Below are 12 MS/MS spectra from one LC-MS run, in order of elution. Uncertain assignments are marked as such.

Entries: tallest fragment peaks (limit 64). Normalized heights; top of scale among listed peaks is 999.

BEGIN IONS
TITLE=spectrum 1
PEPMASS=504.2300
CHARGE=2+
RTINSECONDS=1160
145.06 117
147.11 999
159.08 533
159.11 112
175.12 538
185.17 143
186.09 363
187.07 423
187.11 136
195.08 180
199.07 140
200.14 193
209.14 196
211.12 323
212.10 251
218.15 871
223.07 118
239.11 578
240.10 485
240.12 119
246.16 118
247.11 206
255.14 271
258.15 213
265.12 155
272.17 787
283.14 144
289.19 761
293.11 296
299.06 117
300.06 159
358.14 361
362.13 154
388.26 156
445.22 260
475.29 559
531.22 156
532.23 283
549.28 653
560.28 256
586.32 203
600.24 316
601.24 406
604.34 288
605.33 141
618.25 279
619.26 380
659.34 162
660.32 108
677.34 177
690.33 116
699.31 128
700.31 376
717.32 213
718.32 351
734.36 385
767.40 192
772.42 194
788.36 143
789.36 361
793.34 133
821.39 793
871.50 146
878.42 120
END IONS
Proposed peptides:
1. GESGQSW(kyn)PR | 0.90
Labelled peaks:
ion	m/z
y1	175.12
y2	272.17
y4	549.28
y5	677.34
y6	734.36
y7	821.39
b2	187.07
y2-NH3	255.14
y3-NH3	445.22
y5-NH3	660.32
a2	159.08

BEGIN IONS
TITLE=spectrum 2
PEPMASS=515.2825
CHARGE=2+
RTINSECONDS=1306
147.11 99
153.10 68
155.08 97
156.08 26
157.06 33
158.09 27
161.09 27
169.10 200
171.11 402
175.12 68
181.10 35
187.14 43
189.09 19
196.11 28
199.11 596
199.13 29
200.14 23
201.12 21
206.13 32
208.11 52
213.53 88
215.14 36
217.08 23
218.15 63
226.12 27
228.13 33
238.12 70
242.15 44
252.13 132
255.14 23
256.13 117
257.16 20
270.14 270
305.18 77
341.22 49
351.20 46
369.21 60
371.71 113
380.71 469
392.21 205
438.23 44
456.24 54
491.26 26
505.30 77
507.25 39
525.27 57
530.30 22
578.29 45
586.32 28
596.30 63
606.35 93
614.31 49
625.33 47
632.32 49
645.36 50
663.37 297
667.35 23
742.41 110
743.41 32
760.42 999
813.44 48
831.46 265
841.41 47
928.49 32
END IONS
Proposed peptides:
1. TPAPGTATSVK | 0.99
Labelled peaks:
ion	m/z
y1	147.11
y5	505.30
y6	606.35
y7	663.37
y8	760.42
y8 2+	380.71
y9	831.46
b2	199.11
b3	270.14
b6	525.27
b7	596.30
y7-H2O	645.36
y8-H2O	742.41
y8-H2O 2+	371.71
y9-H2O	813.44
y10-NH3 2+	456.24
b2-H2O	181.10
b3-H2O	252.13
b6-H2O	507.25
b7-H2O	578.29
a2	171.11
a3	242.15
PG internal	155.08
TS-CO internal	161.09
PA internal	169.10
TS internal	189.09
APG internal	226.12
PGT-H2O internal	238.12
PGT internal	256.13

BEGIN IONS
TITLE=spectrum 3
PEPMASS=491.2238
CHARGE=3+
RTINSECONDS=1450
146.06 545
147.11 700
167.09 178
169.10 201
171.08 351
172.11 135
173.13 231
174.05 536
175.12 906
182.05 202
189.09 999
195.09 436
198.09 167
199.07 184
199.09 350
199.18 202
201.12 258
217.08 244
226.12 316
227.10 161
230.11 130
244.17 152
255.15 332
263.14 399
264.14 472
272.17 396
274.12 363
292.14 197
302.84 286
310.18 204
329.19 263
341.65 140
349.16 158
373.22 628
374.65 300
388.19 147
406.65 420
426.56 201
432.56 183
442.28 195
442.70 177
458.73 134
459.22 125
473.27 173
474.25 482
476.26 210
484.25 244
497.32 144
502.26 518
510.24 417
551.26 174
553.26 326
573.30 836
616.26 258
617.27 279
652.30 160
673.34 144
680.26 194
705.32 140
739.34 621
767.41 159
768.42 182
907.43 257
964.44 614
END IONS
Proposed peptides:
1. DTPGHGSGW(kyn)AETPR | 0.85
Labelled peaks:
ion	m/z
y1	175.12
y2	272.17
y3	373.22
y4	502.26
y5	573.30
y8	907.43
y9	964.44
y10 2+	551.26
b2	217.08
y2-NH3	255.15
y4-H2O	484.25
b2-H2O	199.07
b6-H2O 2+	274.12
a2	189.09
PGH internal	292.14
PGHG internal	349.16

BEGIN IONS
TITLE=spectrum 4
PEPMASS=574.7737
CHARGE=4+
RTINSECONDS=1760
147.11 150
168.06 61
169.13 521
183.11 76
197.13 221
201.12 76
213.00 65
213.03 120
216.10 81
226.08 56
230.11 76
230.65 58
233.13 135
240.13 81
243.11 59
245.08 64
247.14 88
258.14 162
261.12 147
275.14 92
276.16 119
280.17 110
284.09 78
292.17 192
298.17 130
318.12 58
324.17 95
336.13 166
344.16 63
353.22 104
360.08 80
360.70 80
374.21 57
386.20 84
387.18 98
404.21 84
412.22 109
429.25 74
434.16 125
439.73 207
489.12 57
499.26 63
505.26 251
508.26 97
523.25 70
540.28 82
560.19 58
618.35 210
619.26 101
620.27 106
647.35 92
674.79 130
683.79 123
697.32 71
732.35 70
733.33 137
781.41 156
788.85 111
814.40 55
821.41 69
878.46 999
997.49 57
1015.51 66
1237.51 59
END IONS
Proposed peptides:
1. YKPVTNQVEC(cys)HPYLTQEK | 0.90
Labelled peaks:
ion	m/z
y1	147.11
y2	276.16
y3	404.21
y4	505.26
y5	618.35
y6	781.41
y7	878.46
y7 2+	439.73
y8	1015.51
y8 2+	508.26
y10 2+	683.79
y11 2+	733.33
b2	292.17
y2-H2O	258.14
y3-H2O	386.20
y3-NH3	387.18
y8-H2O 2+	499.26
y10-H2O 2+	674.79
y12-NH3 2+	788.85
b2-NH3	275.14
b7-NH3	814.40
PV-CO internal	169.13
VT-H2O internal	183.11
PV internal	197.13
VT internal	201.12
TN internal	216.10
TQ internal	230.11
PY-CO internal	233.13
NQ internal	243.11
PY internal	261.12
PVT-H2O internal	280.17
PVT internal	298.17
TNQ internal	344.16
C(cys)H internal	360.08
PYL internal	374.21
PVTN internal	412.22
PVTNQ internal	540.28

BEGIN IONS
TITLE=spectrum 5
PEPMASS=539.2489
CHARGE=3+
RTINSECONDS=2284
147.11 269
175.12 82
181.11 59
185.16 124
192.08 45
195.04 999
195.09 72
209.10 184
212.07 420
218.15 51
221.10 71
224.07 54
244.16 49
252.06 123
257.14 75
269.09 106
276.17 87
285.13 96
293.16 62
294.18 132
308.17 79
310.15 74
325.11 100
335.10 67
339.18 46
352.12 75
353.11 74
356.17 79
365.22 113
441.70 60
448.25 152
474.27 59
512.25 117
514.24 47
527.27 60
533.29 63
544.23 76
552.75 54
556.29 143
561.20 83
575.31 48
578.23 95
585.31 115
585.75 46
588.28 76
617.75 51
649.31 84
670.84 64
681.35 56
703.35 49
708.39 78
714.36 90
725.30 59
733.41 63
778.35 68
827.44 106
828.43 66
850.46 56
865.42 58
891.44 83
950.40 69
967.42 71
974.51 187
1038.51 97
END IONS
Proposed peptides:
1. N(-nh3)NGTAHFLEHM(ox)AFK | 0.35
2. NN(-nh3)GTAHFLEHM(ox)AFK | 0.35
The peaks do not settle the modification site.
Labelled peaks, taking the likeliest candidate:
ion	m/z
y1	147.11
y2	294.18
y3	365.22
y4	512.25
y5	649.31
y6	778.35
y7	891.44
y8	1038.51
y9 2+	588.28
b2	212.07
b3	269.09
b6	578.23
b7	725.30
b9	967.42
b10 2+	552.75
y2-H2O	276.17
y4-CH4SO	448.25
y5-CH4SO	585.31
y6-CH4SO	714.36
y7-CH4SO	827.44
y8-CH4SO	974.51
y9-CH4SO 2+	556.29
b2-NH3	195.04
b3-NH3	252.06
b4-H2O	352.12
b4-NH3	353.11
b6-NH3	561.20
b9-NH3	950.40
b10-NH3 2+	544.23
b11-NH3 2+	617.75
AH-CO internal	181.11
AH internal	209.10
HF-CO internal	257.14
HF internal	285.13
TAH internal	310.15
AHF internal	356.17

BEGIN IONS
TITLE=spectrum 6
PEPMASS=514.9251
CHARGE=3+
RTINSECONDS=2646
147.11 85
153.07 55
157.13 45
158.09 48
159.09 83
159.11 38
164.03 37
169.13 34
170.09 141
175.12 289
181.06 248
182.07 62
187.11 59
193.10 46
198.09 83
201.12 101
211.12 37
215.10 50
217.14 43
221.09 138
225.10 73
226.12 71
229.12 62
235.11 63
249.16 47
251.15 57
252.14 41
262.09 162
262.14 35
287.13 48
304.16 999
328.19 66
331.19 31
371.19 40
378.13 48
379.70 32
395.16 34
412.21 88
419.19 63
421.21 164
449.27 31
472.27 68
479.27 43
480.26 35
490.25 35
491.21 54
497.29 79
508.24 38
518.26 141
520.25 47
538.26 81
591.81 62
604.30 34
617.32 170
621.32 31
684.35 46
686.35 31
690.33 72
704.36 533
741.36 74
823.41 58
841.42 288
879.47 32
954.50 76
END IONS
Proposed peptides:
1. NM(ox)VDIIHSVVDER | 0.99
Labelled peaks:
ion	m/z
y1	175.12
y2	304.16
y3	419.19
y4	518.26
y5	617.32
y6	704.36
y7	841.42
y7 2+	421.21
y8	954.50
y10 2+	591.81
b2	262.09
y1-NH3	158.09
y2-NH3	287.13
y6-H2O	686.35
y7-H2O	823.41
y7-H2O 2+	412.21
b2-CH4SO	198.09
SV-CO internal	159.11
SV internal	187.11
DI-CO internal	201.12
VD internal	215.10
HS internal	225.10
DI internal	229.12
IH internal	251.15
VDI internal	328.19

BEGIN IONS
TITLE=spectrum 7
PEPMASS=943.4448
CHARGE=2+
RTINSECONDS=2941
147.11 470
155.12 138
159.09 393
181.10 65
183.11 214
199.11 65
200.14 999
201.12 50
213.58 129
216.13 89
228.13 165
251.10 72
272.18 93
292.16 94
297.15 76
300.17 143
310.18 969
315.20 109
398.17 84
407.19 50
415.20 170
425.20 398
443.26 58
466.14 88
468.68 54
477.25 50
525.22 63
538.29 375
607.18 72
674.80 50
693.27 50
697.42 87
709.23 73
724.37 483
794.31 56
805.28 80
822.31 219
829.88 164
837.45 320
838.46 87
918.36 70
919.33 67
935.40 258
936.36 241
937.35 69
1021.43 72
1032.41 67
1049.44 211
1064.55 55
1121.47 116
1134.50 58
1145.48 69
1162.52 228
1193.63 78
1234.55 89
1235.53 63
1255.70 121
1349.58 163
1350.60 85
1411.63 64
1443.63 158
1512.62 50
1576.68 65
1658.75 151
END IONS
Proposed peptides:
1. APPC(diox)EYKDWLTKMSGK | 0.30
Labelled peaks:
ion	m/z
y1	147.11
y10	1193.63
b8	936.36
b10	1235.53
b8-H2O	918.36
b8-NH3	919.33
Imm-W	159.09

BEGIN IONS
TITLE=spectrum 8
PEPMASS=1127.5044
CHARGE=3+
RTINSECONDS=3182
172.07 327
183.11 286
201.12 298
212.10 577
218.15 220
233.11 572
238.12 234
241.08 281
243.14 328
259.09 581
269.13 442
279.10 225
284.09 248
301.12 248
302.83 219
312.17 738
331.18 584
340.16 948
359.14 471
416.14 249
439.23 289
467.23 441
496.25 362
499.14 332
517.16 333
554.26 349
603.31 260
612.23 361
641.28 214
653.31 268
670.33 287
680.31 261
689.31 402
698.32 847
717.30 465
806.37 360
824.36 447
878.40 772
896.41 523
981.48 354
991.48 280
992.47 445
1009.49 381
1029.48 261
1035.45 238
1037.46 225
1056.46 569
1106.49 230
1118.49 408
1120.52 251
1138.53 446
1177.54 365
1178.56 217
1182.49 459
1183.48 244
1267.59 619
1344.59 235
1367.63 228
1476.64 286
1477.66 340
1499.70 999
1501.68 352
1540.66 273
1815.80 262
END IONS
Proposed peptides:
1. NGEDYICPNCTILQVQDETHSETADQQEAK selected as M+1 | 0.80
Labelled peaks:
ion	m/z
y2	218.15
y5	603.31
y10	1106.49
y12	1344.59
y16	1815.80
b2	172.07
b3	301.12
b4	416.14
y2-NH3	201.12
y21-H2O 2+	1178.56
b3-NH3	284.09

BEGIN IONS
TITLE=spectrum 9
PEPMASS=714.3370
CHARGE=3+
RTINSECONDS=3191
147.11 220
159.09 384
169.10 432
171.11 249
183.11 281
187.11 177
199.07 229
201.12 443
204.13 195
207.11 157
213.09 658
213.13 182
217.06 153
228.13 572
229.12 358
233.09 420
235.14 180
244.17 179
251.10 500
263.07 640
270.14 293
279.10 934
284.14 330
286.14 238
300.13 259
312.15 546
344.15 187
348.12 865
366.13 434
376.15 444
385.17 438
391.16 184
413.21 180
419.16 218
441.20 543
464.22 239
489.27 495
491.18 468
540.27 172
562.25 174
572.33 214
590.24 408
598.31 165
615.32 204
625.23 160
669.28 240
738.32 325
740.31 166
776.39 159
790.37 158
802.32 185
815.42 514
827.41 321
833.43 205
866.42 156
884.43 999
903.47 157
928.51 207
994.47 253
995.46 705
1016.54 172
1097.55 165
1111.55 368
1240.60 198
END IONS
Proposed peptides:
1. M(ox)DIDVPDVEVQGPDW(diox)HLK | 0.85
Labelled peaks:
ion	m/z
y1	147.11
y4	615.32
y6	827.41
y7	884.43
y9	1111.55
y10	1240.60
b2	263.07
b3	376.15
b4	491.18
b5	590.24
b7	802.32
y7-H2O	866.42
y8-H2O	994.47
y8-NH3	995.46
b2-CH4SO	199.07
b3-CH4SO	312.15
a5	562.25
DID internal	344.15
PDVE internal	441.20
Imm-W	159.09

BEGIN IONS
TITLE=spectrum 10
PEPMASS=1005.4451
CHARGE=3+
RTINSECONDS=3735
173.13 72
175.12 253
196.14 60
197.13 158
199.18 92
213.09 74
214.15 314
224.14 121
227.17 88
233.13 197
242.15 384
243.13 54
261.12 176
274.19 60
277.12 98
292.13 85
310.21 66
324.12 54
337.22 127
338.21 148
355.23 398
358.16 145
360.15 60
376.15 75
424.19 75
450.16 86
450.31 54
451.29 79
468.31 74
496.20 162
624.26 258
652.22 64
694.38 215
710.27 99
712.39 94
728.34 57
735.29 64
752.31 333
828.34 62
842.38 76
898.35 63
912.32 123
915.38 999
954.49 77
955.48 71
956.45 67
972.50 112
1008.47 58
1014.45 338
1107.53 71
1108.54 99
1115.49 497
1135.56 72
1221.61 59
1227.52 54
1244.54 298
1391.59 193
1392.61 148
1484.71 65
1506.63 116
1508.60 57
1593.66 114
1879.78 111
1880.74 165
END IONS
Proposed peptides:
1. QLIIEDPYYGNDSDFETVYQQC(cys)VR | 0.90
Labelled peaks:
ion	m/z
y1	175.12
y2	274.19
y3	496.20
y4	624.26
y5	752.31
y6	915.38
y7	1014.45
y8	1115.49
y9	1244.54
y10	1391.59
y11	1506.63
y12	1593.66
b2	242.15
b3	355.23
b4	468.31
b6	712.39
b8	972.50
b9	1135.56
y5-NH3	735.29
y6-NH3	898.35
y9-NH3	1227.52
b2-H2O	224.14
b3-H2O	337.22
b3-NH3	338.21
b4-H2O	450.31
b4-NH3	451.29
b6-H2O	694.38
b8-H2O	954.49
b8-NH3	955.48
a2	214.15
LI-CO internal	199.18
DP internal	213.09
LI internal	227.17
PY-CO internal	233.13
IE internal	243.13
PY internal	261.12
FE internal	277.12
YQ internal	292.13
IED internal	358.16
DPY internal	376.15
PYY internal	424.19
PYYGND internal	710.27

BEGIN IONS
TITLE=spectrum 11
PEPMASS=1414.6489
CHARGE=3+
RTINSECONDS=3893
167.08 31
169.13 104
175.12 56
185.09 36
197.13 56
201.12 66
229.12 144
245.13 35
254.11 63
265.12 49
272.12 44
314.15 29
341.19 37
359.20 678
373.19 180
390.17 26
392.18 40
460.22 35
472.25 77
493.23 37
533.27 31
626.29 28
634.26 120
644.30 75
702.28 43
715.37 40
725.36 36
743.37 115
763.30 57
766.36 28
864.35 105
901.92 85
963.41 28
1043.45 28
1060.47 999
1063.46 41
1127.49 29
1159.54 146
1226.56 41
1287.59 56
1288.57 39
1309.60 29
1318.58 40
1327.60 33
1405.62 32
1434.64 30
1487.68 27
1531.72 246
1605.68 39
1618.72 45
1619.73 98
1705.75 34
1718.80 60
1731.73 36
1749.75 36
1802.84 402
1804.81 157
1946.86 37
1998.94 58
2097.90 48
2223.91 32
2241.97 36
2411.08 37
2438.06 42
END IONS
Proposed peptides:
1. VEYTPYEEGLHSVDVTYDGSPVPSSPFQVPVTEGCDPSR selected as M+2 | 0.99
Labelled peaks:
ion	m/z
y1	175.12
y3	359.20
y6	634.26
y7	763.30
y8	864.35
y9	963.41
y10	1060.47
y11	1159.54
y12	1287.59
y12 2+	644.30
y14	1531.72
y14 2+	766.36
y15	1618.72
y16	1705.75
y17	1802.84
y17 2+	901.92
y19	1998.94
b2	229.12
b3	392.18
b4	493.23
b11	1318.58
b12	1405.62
b14	1619.73
b15	1718.80
b18	2097.90
b20	2241.97
b22	2438.06
y2-NH3	245.13
y3-H2O	341.19
y10-NH3	1043.45
a2	201.12
SP-H2O internal	167.08
PV-CO internal	169.13
SP internal	185.09
PV internal	197.13
PSS-H2O internal	254.11
YT internal	265.12
PSS internal	272.12
PFQ internal	373.19
PYE internal	390.17
SPFQ internal	460.22
PFQV internal	472.25

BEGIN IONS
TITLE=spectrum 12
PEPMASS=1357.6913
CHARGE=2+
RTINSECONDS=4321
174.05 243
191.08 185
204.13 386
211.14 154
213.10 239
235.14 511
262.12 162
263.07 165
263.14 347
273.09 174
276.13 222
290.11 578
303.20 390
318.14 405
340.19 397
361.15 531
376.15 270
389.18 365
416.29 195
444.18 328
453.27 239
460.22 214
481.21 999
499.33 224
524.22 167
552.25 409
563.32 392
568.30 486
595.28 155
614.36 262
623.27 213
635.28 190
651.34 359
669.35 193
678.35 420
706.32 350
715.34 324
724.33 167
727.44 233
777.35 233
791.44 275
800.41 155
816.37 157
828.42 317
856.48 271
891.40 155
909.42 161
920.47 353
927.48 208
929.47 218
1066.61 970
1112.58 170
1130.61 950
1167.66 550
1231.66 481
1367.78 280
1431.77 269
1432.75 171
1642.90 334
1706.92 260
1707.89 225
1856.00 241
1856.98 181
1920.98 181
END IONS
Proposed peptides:
1. YVW(diox)AATAGGVFQSITPIEIDM(ox)IVGK | 0.90
Labelled peaks:
ion	m/z
y2	204.13
y3	303.20
y4	416.29
y5	563.32
y6	678.35
y7	791.44
y8	920.47
y10	1130.61
y11	1231.66
y13	1431.77
y15	1706.92
b2	263.14
b3	481.21
b4	552.25
b6	724.33
b9	909.42
y5-CH4SO	499.33
y6-CH4SO	614.36
y7-CH4SO	727.44
y8-CH4SO	856.48
y10-CH4SO	1066.61
y11-CH4SO	1167.66
y13-CH4SO	1367.78
y15-CH4SO	1642.90
b6-H2O	706.32
b7-H2O	777.35
b9-H2O	891.40
a2	235.14
PIE internal	340.19
W(diox)AA internal	361.15
IDM(ox) internal	376.15
VW(diox)A internal	389.18
PIEI internal	453.27
VW(diox)AA internal	460.22
PIEID internal	568.30
PIEIDM(ox) internal	715.34

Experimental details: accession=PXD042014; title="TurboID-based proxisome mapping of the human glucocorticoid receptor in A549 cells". In terms of species, the sample is from Homo sapiens. The proteins had been digested by trypsin. For these measurements the instrument was Q Exactive HF and fragmentation was done by HCD.